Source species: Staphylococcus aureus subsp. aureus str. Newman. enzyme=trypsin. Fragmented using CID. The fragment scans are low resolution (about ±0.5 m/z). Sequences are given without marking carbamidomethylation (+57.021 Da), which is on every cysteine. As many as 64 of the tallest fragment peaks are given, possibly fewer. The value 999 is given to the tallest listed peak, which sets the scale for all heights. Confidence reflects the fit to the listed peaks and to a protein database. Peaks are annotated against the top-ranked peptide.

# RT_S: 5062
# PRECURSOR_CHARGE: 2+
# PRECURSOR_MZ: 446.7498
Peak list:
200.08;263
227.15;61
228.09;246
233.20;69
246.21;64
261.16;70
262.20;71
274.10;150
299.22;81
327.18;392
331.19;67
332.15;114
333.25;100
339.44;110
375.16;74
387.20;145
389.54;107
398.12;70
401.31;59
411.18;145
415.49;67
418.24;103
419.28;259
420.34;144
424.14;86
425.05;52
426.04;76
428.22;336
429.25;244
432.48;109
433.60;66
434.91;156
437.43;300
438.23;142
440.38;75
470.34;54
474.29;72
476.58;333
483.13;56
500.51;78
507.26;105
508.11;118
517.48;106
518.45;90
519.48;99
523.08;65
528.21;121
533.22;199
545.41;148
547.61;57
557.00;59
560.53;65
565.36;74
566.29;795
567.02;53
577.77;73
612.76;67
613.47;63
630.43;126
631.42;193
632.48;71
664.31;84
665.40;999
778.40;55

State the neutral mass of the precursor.
With 1.00728 as the proton mass, (m/z − 1.00728) × 2 = 891.485 Da.

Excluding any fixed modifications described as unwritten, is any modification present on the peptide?
Yes, namely a heavy SILAC label on R7.

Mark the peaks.
419.28 y3, 566.29 y4, 665.40 y5, 778.40 y6, 228.09 b2, 327.18 b3, 474.29 b4, 200.08 a2, 299.22 a3, 437.43 p-H2O²⁺

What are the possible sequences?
{"NLVFFSR(+10)": "high"}

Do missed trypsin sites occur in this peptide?
There are none.